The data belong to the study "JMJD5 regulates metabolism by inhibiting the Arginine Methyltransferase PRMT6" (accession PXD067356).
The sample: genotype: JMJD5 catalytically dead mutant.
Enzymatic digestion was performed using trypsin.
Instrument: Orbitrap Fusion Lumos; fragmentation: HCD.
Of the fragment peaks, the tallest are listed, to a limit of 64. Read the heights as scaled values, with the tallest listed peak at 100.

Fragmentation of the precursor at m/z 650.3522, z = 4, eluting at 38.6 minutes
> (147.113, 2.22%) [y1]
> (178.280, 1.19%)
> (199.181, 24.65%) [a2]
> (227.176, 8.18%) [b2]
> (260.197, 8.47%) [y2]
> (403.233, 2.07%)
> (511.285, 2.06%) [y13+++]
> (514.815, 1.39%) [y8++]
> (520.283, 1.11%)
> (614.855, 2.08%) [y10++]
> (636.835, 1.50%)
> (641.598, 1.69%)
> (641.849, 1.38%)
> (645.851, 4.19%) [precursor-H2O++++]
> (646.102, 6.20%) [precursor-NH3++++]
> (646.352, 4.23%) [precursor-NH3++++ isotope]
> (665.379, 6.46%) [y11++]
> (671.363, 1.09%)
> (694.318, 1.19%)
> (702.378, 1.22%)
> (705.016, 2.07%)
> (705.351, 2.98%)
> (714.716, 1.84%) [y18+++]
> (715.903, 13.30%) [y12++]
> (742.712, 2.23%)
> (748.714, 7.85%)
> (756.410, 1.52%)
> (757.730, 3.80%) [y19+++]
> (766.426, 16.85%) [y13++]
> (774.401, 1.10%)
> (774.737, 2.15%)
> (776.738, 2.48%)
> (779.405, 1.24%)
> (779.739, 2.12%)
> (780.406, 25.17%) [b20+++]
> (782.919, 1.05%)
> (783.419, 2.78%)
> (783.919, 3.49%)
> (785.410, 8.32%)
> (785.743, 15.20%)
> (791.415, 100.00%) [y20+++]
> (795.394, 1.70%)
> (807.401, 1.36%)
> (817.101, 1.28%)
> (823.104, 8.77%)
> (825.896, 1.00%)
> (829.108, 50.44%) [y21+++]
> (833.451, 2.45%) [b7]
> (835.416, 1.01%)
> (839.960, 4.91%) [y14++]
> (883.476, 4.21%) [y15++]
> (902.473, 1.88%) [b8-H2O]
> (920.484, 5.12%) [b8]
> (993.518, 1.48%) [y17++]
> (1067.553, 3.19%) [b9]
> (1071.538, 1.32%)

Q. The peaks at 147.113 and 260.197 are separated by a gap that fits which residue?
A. The separation is 113.084, consistent with leucine or isoleucine (L/I) at residue mass 113.084.

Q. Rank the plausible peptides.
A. ILTERGYSFTTTAEREIVRDIK (almost certain, 99%)

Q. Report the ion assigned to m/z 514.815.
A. At m/z 514.815 the ion is y8++, which denotes the last 8 residues (REIVRDIK), charge 2+.

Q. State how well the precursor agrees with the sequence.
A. The calculated m/z comes out at 650.3526, for an error of -0.6 ppm.

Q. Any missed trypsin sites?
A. Missed sites: 3, after R5, R15 and R19.